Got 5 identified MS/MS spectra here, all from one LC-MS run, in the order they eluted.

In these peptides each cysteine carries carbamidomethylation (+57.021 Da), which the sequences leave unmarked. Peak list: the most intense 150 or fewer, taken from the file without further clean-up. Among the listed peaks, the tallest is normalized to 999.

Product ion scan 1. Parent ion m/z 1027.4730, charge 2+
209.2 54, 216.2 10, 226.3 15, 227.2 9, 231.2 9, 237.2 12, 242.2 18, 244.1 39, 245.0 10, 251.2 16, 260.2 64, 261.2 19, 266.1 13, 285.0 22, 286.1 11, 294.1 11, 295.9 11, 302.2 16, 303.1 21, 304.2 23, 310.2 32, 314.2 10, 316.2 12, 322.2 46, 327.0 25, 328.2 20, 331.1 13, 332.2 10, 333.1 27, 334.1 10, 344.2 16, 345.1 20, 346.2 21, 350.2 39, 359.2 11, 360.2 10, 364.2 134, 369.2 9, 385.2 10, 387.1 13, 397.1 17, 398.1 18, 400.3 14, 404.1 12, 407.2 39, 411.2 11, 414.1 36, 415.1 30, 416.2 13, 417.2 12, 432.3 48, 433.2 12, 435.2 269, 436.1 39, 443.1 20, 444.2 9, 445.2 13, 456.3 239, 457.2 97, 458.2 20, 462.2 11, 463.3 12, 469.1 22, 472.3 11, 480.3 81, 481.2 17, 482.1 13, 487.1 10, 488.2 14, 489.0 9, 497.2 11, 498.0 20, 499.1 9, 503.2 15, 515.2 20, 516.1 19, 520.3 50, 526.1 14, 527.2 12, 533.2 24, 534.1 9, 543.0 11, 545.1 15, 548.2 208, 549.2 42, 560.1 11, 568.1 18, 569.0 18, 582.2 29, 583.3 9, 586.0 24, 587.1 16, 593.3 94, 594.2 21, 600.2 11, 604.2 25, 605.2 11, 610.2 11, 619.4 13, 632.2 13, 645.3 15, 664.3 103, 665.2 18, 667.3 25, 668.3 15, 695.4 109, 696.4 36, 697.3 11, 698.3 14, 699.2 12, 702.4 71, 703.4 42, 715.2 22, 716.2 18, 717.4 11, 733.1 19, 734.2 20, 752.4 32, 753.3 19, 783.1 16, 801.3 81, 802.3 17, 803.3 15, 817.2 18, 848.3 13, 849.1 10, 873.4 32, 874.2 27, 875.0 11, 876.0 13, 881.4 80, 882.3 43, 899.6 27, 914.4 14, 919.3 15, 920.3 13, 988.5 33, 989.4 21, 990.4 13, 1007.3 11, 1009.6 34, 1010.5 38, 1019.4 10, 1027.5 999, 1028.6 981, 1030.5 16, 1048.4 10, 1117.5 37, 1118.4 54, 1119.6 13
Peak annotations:
| m/z | ion |
|---|---|
| 260.2 | y2 |
| 285.0 | b3-H2O |
| 303.1 | b3 |
| 359.2 | y3 |
| 414.1 | b4-H2O |
| 432.3 | b4 |
| 433.2 | b4 isotope |
| 456.3 | y4 |
| 457.2 | y4 isotope |
| 515.2 | b5-H2O |
| 533.2 | b5 |
| 534.1 | b5 isotope |
| 604.2 | b6 |
| 605.2 | b6 isotope |
| 619.4 | y5 |
| 702.4 | y6-H2O |
| 715.2 | b7-H2O |
| 988.5 | y9-H2O |
| 1030.5 | b9-H2O |
| 1048.4 | b9 |
| 1117.5 | y10-H2O |
Peptide call: TSNETAEWEDGNTYPVIK
How sure: almost certain, 99%
Modified residues: none
Chemical formula: C89H132N22O34
Backbone bonds with an ion: 9 of 17
Order not shown by the fragments: T1-N3, E7-E9, D10-T13, I17-K18

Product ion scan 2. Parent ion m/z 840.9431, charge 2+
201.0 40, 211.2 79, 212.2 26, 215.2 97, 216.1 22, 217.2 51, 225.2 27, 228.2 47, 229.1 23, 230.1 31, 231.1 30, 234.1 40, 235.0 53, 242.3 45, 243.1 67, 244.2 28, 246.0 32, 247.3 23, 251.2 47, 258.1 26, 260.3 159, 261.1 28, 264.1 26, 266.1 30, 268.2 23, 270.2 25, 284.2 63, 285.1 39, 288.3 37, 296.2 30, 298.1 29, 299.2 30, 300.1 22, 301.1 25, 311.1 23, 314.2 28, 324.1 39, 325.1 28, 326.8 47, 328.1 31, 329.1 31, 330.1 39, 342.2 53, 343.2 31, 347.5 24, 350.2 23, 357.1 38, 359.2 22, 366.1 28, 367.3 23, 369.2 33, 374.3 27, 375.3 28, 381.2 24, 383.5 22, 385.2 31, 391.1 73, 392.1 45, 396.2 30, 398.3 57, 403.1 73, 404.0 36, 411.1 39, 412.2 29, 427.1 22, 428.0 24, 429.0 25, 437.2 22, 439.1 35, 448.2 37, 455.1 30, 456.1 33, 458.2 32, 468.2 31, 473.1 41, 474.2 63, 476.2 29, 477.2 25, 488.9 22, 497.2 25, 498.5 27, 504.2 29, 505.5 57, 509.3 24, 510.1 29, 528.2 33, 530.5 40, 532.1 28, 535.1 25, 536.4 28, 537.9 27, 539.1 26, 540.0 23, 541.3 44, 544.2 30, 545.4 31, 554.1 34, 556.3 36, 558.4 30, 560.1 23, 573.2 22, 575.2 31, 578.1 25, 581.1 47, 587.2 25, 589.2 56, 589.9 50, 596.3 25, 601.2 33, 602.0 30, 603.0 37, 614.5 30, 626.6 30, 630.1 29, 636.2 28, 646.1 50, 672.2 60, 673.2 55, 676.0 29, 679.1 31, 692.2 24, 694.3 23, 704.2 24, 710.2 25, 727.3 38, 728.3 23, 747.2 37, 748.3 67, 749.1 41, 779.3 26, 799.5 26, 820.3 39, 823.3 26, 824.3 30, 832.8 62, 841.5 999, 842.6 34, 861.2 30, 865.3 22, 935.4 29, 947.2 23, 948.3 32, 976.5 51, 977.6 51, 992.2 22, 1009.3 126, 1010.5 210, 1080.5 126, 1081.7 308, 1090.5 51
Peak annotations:
| m/z | ion |
|---|---|
| 260.3 | y2 |
| 301.1 | a3 |
| 311.1 | b3-H2O |
| 391.1 | y3 |
| 468.2 | b4-NH3 |
| 504.2 | y4 |
| 601.2 | y5 |
| 672.2 | y6 |
| 747.2 | b6 |
| 992.2 | b8-NH3 |
| 1009.3 | b8 |
| 1080.5 | b9 |
Peptide call: NITRFDFDAPLMLK
How sure: almost certain, 99%
Modified residues: none
Chemical formula: C77H121N19O21S
Backbone bonds with an ion: 6 of 13
Order not shown by the fragments: N1-D6, F7-D8, L13-K14

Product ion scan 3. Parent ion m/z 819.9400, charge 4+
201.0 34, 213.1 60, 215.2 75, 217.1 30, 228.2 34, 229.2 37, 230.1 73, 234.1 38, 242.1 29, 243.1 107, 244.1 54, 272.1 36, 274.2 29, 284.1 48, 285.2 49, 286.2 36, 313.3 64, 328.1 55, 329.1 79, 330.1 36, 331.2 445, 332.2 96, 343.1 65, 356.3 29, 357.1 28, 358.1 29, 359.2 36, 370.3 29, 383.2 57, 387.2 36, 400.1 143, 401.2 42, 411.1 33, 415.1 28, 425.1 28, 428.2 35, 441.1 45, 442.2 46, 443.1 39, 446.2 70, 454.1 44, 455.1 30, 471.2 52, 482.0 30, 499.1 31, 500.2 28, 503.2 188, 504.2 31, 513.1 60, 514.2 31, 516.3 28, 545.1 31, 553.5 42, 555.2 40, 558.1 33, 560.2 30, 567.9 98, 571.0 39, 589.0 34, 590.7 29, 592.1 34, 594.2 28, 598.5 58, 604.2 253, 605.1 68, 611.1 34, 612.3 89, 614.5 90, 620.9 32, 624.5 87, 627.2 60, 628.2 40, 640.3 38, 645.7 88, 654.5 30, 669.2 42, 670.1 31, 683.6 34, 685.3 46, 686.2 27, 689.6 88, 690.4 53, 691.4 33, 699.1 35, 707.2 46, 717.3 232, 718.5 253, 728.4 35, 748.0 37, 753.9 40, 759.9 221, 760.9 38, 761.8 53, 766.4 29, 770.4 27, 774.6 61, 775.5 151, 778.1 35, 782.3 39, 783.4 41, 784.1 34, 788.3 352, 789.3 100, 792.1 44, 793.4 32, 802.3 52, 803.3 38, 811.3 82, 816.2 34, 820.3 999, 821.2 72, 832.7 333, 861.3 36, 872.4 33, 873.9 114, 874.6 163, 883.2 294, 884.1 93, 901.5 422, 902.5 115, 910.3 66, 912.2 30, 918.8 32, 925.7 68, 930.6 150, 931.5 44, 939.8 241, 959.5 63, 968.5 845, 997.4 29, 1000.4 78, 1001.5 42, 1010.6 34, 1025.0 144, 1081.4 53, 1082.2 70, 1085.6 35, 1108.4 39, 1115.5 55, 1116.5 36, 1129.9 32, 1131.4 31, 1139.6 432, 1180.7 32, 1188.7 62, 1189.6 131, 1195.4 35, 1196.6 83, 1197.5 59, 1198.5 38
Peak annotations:
| m/z | ion |
|---|---|
| 234.1 | y2 |
| 272.1 | b2 |
| 331.2 | y3 |
| 428.2 | y4-H2O |
| 446.2 | y4 |
| 503.2 | y5 |
| 504.2 | y5 isotope |
| 567.9 | b10^2 |
| 604.2 | y6 |
| 605.1 | y6 isotope |
| 612.3 | b5 |
| 624.5 | b11^2 |
| 645.7 | b18^3 |
| 717.3 | y7 |
| 718.5 | b13^2 |
| 759.9 | b21^3 |
| 770.4 | y8-H2O |
| 788.3 | y8 |
| 789.3 | y8 isotope |
| 832.7 | b15^2 or y24^3 |
| 873.9 | b16-H2O^2 |
| 883.2 | b16^2 |
| 901.5 | y9 |
| 902.5 | y9 isotope |
| 925.7 | b26^3 |
| 930.6 | b17-H2O^2 |
| 939.8 | b17^2 |
| 968.5 | b18^2 |
| 1000.4 | y10 |
| 1001.5 | y10 isotope |
| 1025.0 | b19^2 |
| 1115.5 | y11 |
| 1116.5 | y11 isotope |
Peptide call: DRNIIGLQSHLMGLDTLGLNDVLAITGDPSK
How sure: almost certain, 99%
Modified residues: none
Chemical formula: C141H238N40O47S
Backbone bonds with an ion: 19 of 30
Order not shown by the fragments: D1-R2, N3-I5, G6-H10, M12-G13, L14-T16, S30-K31

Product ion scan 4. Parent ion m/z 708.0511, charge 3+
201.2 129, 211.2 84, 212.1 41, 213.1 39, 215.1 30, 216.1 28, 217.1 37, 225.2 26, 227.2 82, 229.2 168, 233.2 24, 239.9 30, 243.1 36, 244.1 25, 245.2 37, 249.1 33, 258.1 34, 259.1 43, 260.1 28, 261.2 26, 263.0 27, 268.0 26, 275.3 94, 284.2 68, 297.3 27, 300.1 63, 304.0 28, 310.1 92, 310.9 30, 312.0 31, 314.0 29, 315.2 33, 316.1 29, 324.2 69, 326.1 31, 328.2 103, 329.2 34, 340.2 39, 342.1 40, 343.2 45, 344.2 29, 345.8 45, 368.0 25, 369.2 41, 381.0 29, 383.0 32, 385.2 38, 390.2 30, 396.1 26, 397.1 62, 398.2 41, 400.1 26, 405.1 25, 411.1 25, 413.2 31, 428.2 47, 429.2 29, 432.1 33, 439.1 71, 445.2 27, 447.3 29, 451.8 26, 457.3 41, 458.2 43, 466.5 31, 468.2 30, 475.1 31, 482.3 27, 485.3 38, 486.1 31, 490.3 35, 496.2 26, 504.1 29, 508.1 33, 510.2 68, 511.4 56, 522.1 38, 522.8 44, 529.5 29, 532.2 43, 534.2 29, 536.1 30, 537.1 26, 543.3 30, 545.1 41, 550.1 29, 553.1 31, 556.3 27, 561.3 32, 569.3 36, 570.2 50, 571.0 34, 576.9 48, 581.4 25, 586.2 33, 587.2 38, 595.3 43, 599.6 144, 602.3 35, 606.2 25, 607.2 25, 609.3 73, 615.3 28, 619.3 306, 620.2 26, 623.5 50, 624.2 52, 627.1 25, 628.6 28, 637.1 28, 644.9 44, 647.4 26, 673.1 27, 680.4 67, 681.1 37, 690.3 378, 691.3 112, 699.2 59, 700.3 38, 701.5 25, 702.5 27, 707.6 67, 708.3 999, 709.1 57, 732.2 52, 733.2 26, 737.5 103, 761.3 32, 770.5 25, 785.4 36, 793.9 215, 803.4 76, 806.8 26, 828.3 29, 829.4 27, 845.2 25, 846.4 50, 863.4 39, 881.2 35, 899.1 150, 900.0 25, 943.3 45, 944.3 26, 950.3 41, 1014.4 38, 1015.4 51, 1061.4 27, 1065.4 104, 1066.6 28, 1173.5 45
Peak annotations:
| m/z | ion |
|---|---|
| 275.3 | y2 |
| 326.1 | b3 |
| 390.2 | y3 |
| 475.1 | b9^2 |
| 599.6 | y15^3 |
| 623.5 | y10^2 |
| 681.1 | y11^2 |
| 737.5 | y12^2 |
| 761.3 | y6 |
| 793.9 | y13^2 or b14^2 |
| 899.1 | y15^2 |
Peptide call: [Gln->pyro-Glu]-QTIPILLDALWNHSFDKK
How sure: highly likely, 90%
Modified residues: cyclisation to pyroglutamate on the N-terminus
Chemical formula: C100H152N24O27
Backbone bonds with an ion: 8 of 17
Order not shown by the fragments: Q1-I3, P4-L6, L10-N12, H13-F15

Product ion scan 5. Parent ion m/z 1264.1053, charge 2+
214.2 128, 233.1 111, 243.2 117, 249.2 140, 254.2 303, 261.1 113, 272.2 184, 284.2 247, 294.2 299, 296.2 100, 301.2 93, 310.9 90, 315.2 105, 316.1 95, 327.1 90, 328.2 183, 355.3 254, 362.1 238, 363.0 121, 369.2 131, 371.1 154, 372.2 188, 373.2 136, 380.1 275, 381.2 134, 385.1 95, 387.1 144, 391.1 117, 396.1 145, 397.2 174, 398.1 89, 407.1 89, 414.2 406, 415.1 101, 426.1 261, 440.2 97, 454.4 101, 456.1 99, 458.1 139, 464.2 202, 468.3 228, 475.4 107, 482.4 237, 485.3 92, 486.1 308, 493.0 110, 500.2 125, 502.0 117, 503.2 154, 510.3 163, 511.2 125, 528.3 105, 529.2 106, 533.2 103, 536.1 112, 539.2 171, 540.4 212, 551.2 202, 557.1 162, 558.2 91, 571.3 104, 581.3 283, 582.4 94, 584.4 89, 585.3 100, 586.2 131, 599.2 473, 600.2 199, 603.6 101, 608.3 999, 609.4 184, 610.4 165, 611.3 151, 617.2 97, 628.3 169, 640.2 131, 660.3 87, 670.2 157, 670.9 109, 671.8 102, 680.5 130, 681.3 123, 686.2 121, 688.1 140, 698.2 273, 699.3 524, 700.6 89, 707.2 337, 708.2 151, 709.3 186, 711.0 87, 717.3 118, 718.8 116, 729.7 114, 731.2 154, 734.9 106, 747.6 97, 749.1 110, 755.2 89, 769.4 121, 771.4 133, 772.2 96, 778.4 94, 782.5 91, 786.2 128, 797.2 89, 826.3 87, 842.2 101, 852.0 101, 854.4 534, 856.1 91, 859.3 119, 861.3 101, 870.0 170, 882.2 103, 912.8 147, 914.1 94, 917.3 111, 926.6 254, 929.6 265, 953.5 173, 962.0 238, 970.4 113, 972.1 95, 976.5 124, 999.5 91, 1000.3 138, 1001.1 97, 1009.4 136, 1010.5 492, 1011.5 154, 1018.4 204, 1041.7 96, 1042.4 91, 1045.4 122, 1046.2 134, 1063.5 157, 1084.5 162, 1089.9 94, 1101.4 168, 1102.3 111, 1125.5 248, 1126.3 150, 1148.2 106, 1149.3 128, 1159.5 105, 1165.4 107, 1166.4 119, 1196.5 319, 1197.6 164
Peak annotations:
| m/z | ion |
|---|---|
| 233.1 | y2 |
| 254.2 | b3-H2O |
| 371.1 | b4 |
| 380.1 | y3 |
| 486.1 | b5 |
| 599.2 | b6 |
| 600.2 | b6 isotope |
| 698.2 | b7 |
| 861.3 | b8 |
| 976.5 | b9 |
| 1045.4 | b10-H2O |
| 1063.5 | b10 |
| 1165.4 | y10 |
Peptide call: ASLVDIVYDSIWGDEENQLM[Oxidation]TI
How sure: almost certain, 99%
Modified residues: oxidation on M20
Chemical formula: C111H171N25O40S
Backbone bonds with an ion: 10 of 21
Order not shown by the fragments: A1-V4, I11-W12, G13-L19, T21-I22

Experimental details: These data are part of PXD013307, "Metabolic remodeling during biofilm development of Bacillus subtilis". The sample originates from Bacillus subtilis subsp. subtilis NCIB 3610 = ATCC 6051 = DSM 10. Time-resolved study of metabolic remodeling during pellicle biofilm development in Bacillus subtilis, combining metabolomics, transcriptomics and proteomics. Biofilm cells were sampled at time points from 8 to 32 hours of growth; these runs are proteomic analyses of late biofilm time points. Sample conditions: strain: NCIB 3610; material: pellicle biofilm cells; time: 32 h. Proteins were subjected to digestion with trypsin. Peptide fragmentation: HCD. Low-resolution MS/MS; allow 0.5 m/z on fragment masses.